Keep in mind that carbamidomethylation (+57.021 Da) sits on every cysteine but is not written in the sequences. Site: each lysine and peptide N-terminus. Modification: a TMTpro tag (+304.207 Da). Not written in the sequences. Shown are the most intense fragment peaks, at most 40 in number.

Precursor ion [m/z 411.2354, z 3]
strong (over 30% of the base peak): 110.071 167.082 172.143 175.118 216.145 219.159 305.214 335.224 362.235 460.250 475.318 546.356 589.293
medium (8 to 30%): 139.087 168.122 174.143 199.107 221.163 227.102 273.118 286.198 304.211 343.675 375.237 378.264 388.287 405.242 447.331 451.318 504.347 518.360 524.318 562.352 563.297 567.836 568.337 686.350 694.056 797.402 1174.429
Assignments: 175.118 (y_1 +R), 460.250 (y_4 +VAD), 589.293 (y_5 +E), 686.350 (y_6 +P), 343.675 (y_6^2), 362.235 (b_1 +G), 475.318 (b_2 +L), 546.356 (b_3 +A), 273.118 (y_2-NH3), 518.360 (a_3), 305.214 (whole tag)
Proposed peptide: GLAPEVADR, very high, 99%
Precursor mass error: -4.0 ppm | Intensity explained: 39% | Cleavages seen: 6 of 8 | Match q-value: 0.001 | Precursor neutral mass: 1230.684 Da

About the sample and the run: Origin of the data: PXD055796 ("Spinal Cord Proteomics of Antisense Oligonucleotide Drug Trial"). Species of origin: Homo sapiens. Sample conditions: run type: fraction series; material: spinal cord tissue; extract: high-pH reversed-phase peptide fraction; fraction: 54. Proteins were digested with trypsin. Tandem mass spectra were obtained on Orbitrap Astral by means of HCD fragmentation.